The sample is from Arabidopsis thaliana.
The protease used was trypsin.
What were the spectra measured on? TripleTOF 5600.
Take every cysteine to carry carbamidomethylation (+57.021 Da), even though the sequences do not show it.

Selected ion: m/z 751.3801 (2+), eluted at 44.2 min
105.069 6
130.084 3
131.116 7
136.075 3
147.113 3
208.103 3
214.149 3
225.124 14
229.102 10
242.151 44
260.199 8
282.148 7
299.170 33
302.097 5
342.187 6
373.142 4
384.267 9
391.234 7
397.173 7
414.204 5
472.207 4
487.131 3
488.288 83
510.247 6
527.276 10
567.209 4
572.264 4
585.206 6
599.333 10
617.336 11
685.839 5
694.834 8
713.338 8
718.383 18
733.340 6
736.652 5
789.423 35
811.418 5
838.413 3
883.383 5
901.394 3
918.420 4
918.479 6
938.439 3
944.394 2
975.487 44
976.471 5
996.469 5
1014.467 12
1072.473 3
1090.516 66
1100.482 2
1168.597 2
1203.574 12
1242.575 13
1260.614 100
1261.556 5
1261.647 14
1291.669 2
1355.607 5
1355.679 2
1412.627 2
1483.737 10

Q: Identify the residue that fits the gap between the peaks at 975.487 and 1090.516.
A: Difference 115.029, in line with aspartate (D) (residue mass 115.027).

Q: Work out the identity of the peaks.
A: 147.113 = y_1 +K, 260.199 = y_2 +I, 391.234 = y_3 +M, 488.288 = y_4 +P, 617.336 = y_5 +E, 718.383 = y_6 +T, 789.423 = y_7 +A, 975.487 = y_9 +GE, 1090.516 = y_10 +D, 1203.574 = y_11 +L, 1260.614 = y_12 +G, 694.834 = y_13²⁺ +Q, 242.151 = b_2 +LQ, 299.170 = b_3 +G, 527.276 = b_5 +LD, 713.338 = b_7 +GE, 1014.467 = b_10 +ATE, 1242.575 = b_12 +PM, 130.084 = y_1-NH3, 599.333 = y_5-H2O, 685.839 = y_13-H2O²⁺, 225.124 = b_2-NH3, 282.148 = b_3-NH3, 510.247 = b_5-NH3, 996.469 = b_10-H2O, 229.102 = PM internal, 302.097 = DGE internal, 342.187 = PMI internal

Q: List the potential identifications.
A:
1. LQGLDGEATEPMIK (0.99)

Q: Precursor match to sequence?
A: Compared with the calculated m/z (751.3820), the error amounts to -2.5 ppm.

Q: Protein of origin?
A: Auxin transport protein BIG (BIG, Q9SRU2), residues 4272 to 4285 (other genes whose proteins hold it: 4).

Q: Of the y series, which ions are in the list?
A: y1, y2, y3, y4, y5, y6, y7, y9, y10, y11, y12 and y13.